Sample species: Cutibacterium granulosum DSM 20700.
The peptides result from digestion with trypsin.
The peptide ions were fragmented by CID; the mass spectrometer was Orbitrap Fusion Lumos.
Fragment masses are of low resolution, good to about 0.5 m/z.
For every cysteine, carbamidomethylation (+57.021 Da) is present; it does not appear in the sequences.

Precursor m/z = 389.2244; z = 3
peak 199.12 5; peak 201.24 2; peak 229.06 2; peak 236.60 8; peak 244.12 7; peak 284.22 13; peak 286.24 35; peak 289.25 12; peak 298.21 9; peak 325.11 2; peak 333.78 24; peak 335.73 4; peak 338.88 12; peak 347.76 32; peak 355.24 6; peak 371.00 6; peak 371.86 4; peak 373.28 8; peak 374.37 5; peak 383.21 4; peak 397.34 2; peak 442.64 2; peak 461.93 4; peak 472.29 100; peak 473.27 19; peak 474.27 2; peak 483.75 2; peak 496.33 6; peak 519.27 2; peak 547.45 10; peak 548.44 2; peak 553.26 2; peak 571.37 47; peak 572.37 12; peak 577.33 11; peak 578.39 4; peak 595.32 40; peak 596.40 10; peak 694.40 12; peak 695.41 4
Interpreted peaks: 472.29 y4+, 571.37 y5+, 595.32 b6+, 286.24 y5++, 347.76 b7++, 473.27 y4+ iso1, 338.88 b7-H2O++, 572.37 y5+ iso1, 289.25 b6-H2O++, 694.40 b7+, 577.33 b6-H2O+, 596.40 b6+ iso1, 298.21 b6++, 373.28 y3+, 244.12 y2+, 355.24 y3-H2O+, 496.33 b5+, 461.93 b9++, 695.41 b7+ iso1, 335.73 y6++, 578.39 b6-H2O+ iso1, 397.34 b8++
ID: GSHITVVVEPK
Estimated confidence: 99%
Monoisotopic mass: 1164.6503 Da | Backbone bonds with an ion: 5 of 10 | Organism: Cutibacterium granulosum | Observed mass: 1164.651 Da | Stretches of unproven order: G1-T5, P10-K11